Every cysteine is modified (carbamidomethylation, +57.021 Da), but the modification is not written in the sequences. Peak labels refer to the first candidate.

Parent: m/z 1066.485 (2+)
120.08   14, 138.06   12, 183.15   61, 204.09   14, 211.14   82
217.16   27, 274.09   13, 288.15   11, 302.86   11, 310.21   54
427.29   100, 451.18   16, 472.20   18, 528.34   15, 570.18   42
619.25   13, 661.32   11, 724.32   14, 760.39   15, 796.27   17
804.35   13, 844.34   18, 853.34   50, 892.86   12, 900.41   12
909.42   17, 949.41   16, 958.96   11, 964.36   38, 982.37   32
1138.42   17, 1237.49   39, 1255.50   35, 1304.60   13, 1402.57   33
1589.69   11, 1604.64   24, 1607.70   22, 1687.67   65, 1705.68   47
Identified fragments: 217.16 y2 +VV | 427.29 y4 +PI | 528.34 y5 +T | 288.15 b2 +RM | 570.18 b4 +S(+79.97)D | 796.27 b6 +PE | 982.37 b8 +SV | 1255.50 b11 +SSV | 1402.57 b12 +F | 1604.64 b14 +SD | 1705.68 b15 +T | 853.34 b15²⁺ | 472.20 b4-H3PO4 | 964.36 b8-H2O | 1138.42 b10-H2O | 1237.49 b11-H2O | 619.25 b11-H2O²⁺ | 1304.60 b12-H3PO4 | 1607.70 b15-H3PO4 | 1687.67 b15-H2O | 804.35 b15-H3PO4²⁺ | 844.34 b15-H2O²⁺ | 892.86 b16-H2O²⁺ | 909.42 b17-H3PO4²⁺ | 949.41 b17-H2O²⁺ | 958.96 b18-H3PO4²⁺ | 183.15 int PI-CO | 211.14 int PI | 310.21 int PIV | 451.18 int FSDT | 120.08 F immonium
Sequence: RMS(+79.97)DPESVSSVFSDTPIVV, 99%
Mods: phosphorylation on S3 | Chemical formula: C88H143N22O35PS | Calculated mass: 2130.9545 Da | Intensity explained: 90% | Bonds covered: 9 of 18 | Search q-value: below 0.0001 | Neutral mass: 2130.955 Da | Order not shown by the fragments: R1-M2, S3-D4, P5-E6, S7-V8, S9-V11, S13-D14, P16-I17

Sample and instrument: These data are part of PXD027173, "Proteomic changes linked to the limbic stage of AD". The origin of the sample is Homo sapiens. Cryostat sections lysed in SDS/DTT, alkylated, ethanol precipitated; lysines chemically acetylated with NAS-d3 for global/acetylome, or Fe(III)-IMAC phosphopeptide enrichment; tryptic digestion; nanoLC C18 on Q Exactive HF-X, top20 or top15 DDA. Experimental condition: material: brain tissue, entorhinal cortex; clinical group: Alzheimer's disease (Braak stage III-IV); extract: Fe(III)-IMAC phosphopeptide enrichment. Proteins were digested with trypsin. Peptides were fragmented with HCD.